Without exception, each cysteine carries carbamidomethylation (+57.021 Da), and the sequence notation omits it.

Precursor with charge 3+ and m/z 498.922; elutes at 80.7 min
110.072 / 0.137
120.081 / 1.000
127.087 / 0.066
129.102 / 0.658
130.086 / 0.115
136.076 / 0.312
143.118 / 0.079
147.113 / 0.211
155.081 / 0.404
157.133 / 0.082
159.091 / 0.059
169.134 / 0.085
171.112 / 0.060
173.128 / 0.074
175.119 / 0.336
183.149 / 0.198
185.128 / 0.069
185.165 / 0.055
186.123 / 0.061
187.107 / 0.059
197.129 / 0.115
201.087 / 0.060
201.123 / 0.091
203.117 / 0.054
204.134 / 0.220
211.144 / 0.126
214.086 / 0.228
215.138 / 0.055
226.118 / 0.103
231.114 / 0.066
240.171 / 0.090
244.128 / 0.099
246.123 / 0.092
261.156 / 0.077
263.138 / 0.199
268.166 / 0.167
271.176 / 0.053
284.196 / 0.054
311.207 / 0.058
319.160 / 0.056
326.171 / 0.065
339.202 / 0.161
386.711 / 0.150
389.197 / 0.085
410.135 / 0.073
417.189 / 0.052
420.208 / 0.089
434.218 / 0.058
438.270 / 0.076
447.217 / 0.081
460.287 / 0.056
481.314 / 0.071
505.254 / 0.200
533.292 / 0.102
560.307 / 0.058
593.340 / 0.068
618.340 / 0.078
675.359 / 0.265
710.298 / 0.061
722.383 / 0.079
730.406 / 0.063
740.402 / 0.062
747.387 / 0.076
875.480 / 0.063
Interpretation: FM[+15.9949]DPIKDVLTDGK
Match confidence: 0.99
Theoretical neutral mass: 1493.7436 Da
Cleavages seen: 8 of 12
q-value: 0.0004
Explained peaks:
110.072 / 0.137 = ?
120.081 / 1.000 = imm F
127.087 / 0.066 = ?
129.102 / 0.658 = y1-H2O
130.086 / 0.115 = y1-NH3
136.076 / 0.312 = ?
143.118 / 0.079 = ?
147.113 / 0.211 = y1
155.081 / 0.404 = ?
157.133 / 0.082 = ?
159.091 / 0.059 = ?
169.134 / 0.085 = ?
171.112 / 0.060 = ?
173.128 / 0.074 = ?
175.119 / 0.336 = ?
183.149 / 0.198 = ?
185.128 / 0.069 = ?
185.165 / 0.055 = ?
186.123 / 0.061 = y2-H2O
187.107 / 0.059 = y2-NH3
197.129 / 0.115 = ?
201.087 / 0.060 = ?
201.123 / 0.091 = ?
203.117 / 0.054 = ?
204.134 / 0.220 = y2
211.144 / 0.126 = ?
214.086 / 0.228 = ?
215.138 / 0.055 = ?
226.118 / 0.103 = ?
231.114 / 0.066 = b2-CH4SO
240.171 / 0.090 = ?
244.128 / 0.099 = ?
246.123 / 0.092 = ?
261.156 / 0.077 = ?
263.138 / 0.199 = ?
268.166 / 0.167 = ?
271.176 / 0.053 = ?
284.196 / 0.054 = ?
311.207 / 0.058 = ?
319.160 / 0.056 = y3
326.171 / 0.065 = int. DPI
339.202 / 0.161 = ?
386.711 / 0.150 = ?
389.197 / 0.085 = ?
410.135 / 0.073 = b3
417.189 / 0.052 = ?
420.208 / 0.089 = y4
434.218 / 0.058 = ?
438.270 / 0.076 = ?
447.217 / 0.081 = ?
460.287 / 0.056 = ?
481.314 / 0.071 = ?
505.254 / 0.200 = ?
533.292 / 0.102 = y5
560.307 / 0.058 = ?
593.340 / 0.068 = ?
618.340 / 0.078 = ?
675.359 / 0.265 = ?
710.298 / 0.061 = ?
722.383 / 0.079 = ?
730.406 / 0.063 = ?
740.402 / 0.062 = ?
747.387 / 0.076 = y7
875.480 / 0.063 = y8

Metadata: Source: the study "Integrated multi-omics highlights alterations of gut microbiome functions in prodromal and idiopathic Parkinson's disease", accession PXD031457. Recorded for this sample: organism: human gut metagenome; material: feces. Digestion: trypsin. The instrument used was Q Exactive HF.